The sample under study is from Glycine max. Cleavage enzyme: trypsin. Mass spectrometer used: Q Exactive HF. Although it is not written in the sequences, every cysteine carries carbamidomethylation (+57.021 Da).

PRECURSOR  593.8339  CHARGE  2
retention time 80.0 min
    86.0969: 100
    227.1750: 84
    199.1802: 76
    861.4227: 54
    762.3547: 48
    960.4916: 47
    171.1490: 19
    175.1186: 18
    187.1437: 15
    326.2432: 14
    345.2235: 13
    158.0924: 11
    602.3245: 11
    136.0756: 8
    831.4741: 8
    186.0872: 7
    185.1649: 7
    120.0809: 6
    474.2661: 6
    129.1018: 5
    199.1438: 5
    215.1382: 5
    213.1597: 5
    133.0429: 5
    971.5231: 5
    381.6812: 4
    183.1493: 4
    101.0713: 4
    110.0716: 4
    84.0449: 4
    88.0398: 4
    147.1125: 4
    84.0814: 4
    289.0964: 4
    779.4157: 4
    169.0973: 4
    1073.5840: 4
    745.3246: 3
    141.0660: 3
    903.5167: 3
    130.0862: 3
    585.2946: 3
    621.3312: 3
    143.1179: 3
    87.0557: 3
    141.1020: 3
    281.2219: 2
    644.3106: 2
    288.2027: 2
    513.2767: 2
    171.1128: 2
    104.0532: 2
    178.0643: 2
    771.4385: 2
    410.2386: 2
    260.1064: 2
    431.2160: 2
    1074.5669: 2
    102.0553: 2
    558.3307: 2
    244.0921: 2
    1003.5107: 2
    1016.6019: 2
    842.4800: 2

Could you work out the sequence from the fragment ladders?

The precursor's neutral mass is 1185.653 Da, given m/z 593.8339 and charge 2+.

y series, C-terminal end first, starting from the mass of water plus a proton (19.018):
y1 175.1186: +156.1008 = R
y2 288.2027: +113.0841 = L/I
y3 345.2235: +57.0208 = G
y4 474.2661: +129.0426 = E
y5 602.3245: +128.0584 = Q
y6 762.3547: +160.0302 = C(+57.02)
y7 861.4227: +99.0680 = V
y8 960.4916: +99.0689 = V
y9 1073.5840: +113.0924 = L/I
Subtracting the last y ion from MH+: 113.08 = L/I

Here is the b series, read from the N-terminus and starting from a proton (1.007):
b2 227.1750: +226.1677 = perhaps L/I + L/I
b3 326.2432: +99.0682 = V

Matched to LLVVCQEGLR, 1185.654 Da calc. These steps cannot tell L from I.

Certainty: 0.99
Fragment annotation: 84.0449 immonium E-18 | 86.0969 immonium L/I | 101.0713 immonium Q | 102.0553 immonium E | 133.0429 immonium C(cam) | 143.1179 internal GL-28 | 158.0924 y1-17 | 171.1128 internal GL | 171.1490 internal VV-28 | 175.1186 y1 | 185.1649 internal LV-28 | 199.1438 internal VV | 199.1802 a2 | 213.1597 internal LV | 227.1750 b2 | 260.1064 internal VC | 288.2027 y2 | 289.0964 internal CQ | 326.2432 b3 | 345.2235 y3 | 381.6812 y6(2+) | 431.2160 y7(2+) | 474.2661 y4 | 585.2946 y5-17 | 602.3245 y5 | 745.3246 y6-17 | 762.3547 y6 | 861.4227 y7 | 960.4916 y8 | 1073.5840 y9